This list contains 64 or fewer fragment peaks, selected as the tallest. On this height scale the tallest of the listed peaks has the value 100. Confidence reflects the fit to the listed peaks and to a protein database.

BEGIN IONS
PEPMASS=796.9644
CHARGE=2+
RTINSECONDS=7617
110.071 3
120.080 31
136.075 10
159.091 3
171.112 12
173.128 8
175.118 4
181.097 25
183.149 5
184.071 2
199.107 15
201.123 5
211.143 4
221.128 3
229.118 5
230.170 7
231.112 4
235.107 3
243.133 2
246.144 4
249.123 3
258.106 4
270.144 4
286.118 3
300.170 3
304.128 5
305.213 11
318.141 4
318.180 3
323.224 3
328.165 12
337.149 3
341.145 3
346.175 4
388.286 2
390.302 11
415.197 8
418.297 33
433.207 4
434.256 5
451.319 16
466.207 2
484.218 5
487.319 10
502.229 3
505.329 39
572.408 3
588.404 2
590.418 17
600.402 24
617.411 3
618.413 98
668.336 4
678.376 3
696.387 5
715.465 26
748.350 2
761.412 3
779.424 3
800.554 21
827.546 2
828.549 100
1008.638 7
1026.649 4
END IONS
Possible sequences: {"[+304.2071]-ISLPLPTFSSLN": "99%"}
Modified residues: a TMTpro tag on the N-terminus | Molecular formula: C68[13C]7H122N14[15N]2O21 | Calculated mass: 1591.9146 Da | Precursor error: -0.2 ppm | Bonds covered: 7 of 11 | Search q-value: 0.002 | Source protein: Vimentin (Vim, P20152) | Organism: Mus musculus | Precursor neutral mass: 1591.914 Da | Peptide ends: one end was not made by the enzyme | Residues the ladder does not order: P6-T7, F8-S10, L11-N12
What each peak is: 120.080 is immonium F, 171.112 is int PT-CO, 173.128 is int SL-CO, 181.097 is int PT-H2O, 183.149 is int LP-CO, 199.107 is int PT, 201.123 is int SL, 211.143 is int LP, 221.128 is int TF-CO, 229.118 is y2-NH3, 231.112 is int TF-H2O, 235.107 is int FS, 246.144 is y2, 249.123 is int TF, 305.213 is cleaved tag, 328.165 is int PTF-H2O, 346.175 is int PTF, 390.302 is a1, 418.297 is b1, 433.207 is int PTFS, 487.319 is b2-H2O, 505.329 is b2, 590.418 is a3, 600.402 is b3-H2O, 618.413 is b3, 715.465 is b4, 748.350 is y7-NH3, 800.554 is a5, 828.549 is b5, 1008.638 is b7-H2O, 1026.649 is b7

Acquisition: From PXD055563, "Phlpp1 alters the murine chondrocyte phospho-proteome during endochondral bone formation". The sample is from Mus musculus. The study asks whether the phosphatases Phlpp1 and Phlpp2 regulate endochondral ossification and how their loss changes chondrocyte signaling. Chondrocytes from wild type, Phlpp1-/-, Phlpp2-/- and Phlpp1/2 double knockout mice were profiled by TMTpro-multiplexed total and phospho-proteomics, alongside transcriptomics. Experimental condition: material: chondrocytes; extract: total protein (unenriched); fraction: 11. The digest was prepared with trypsin. Mass spectrometer used: Orbitrap Fusion Lumos.